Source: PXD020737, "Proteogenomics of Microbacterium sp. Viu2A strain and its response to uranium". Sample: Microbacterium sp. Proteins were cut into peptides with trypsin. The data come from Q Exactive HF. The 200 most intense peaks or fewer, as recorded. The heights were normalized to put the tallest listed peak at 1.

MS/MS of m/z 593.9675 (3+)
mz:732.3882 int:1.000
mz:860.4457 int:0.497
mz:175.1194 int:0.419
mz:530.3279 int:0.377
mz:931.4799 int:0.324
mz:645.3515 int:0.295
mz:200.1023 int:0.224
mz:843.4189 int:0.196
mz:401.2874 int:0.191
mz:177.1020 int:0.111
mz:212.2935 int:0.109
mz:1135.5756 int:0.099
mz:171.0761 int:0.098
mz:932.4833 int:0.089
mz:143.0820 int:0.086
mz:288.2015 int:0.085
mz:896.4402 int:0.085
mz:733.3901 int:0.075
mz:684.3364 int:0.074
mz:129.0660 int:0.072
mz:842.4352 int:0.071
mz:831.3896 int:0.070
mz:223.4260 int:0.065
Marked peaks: 175.1194 (y1), 288.2015 (y2), 401.2874 (y3), 530.3279 (y4), 645.3515 (y5), 732.3882 (y6), 860.4457 (y7), 931.4799 (y8), 1135.5756 (y10), 129.0660 (b2), 842.4352 (y7-H2O), 843.4189 (y7-NH3), 684.3364 (b9-H2O), 831.3896 (b10-H2O), 143.0820 (internal-AA), 200.1023 (internal-AQ), 733.3901 (y6 iso1), 932.4833 (y8 iso1)
Possible identities:
1) AGSTSVAAGFAQSDELIR - high, 99%
Formula: C75H122N22O28
Precursor mass error: +0.4 ppm
Intensity explained: 90%
Protein match: DNA starvation/stationary phase protection protein (NMQ05_09340, A0ACD4B1F5)
Protein positions: 93-110
Order taken from the database: A1-G2, S3-A8, G9-F10